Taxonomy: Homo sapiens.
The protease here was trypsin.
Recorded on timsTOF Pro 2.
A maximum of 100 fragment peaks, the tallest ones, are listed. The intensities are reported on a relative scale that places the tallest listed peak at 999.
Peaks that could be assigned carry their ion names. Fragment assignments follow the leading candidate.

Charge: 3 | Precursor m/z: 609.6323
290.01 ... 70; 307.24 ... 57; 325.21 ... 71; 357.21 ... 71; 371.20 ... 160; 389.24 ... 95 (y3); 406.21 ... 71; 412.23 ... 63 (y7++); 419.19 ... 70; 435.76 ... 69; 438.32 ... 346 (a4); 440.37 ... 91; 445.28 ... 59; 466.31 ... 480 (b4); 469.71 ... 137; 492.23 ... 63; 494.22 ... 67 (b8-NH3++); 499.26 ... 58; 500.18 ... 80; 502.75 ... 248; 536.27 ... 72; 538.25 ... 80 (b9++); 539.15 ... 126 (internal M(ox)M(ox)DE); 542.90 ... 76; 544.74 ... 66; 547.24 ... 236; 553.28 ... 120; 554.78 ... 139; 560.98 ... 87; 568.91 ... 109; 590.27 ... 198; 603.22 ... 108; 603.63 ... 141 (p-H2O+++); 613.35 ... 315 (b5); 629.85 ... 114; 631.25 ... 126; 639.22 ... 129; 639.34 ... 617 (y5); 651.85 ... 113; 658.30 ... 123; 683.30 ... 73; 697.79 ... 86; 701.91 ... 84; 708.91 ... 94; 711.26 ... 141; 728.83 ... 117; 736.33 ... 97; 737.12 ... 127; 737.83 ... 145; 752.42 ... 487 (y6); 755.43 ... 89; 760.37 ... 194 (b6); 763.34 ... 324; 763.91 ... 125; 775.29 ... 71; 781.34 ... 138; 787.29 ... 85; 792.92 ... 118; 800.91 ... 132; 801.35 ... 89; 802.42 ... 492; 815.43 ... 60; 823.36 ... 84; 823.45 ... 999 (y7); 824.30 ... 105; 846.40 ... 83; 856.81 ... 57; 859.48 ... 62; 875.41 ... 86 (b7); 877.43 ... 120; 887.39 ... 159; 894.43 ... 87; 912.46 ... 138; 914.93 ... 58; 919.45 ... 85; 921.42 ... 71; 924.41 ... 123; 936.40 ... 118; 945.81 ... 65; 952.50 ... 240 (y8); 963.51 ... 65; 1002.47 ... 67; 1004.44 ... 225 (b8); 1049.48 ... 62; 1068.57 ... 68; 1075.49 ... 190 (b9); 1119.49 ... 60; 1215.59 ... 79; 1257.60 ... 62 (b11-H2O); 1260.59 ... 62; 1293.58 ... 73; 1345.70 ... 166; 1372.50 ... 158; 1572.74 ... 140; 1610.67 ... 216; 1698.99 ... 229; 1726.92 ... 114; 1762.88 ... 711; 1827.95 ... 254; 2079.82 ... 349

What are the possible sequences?
  RLPVM(ox)M(ox)DEALSYLEK (0.99)

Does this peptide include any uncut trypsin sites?
The sequence shows 1: after R1.

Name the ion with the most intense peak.
The peak at m/z 823.45 belongs to y7, i.e. the last 7 residues (ALSYLEK), charge 1+.

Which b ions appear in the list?
b4, b5, b6, b7, b8 and b9.

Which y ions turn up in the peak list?
y3, y5, y6, y7 and y8.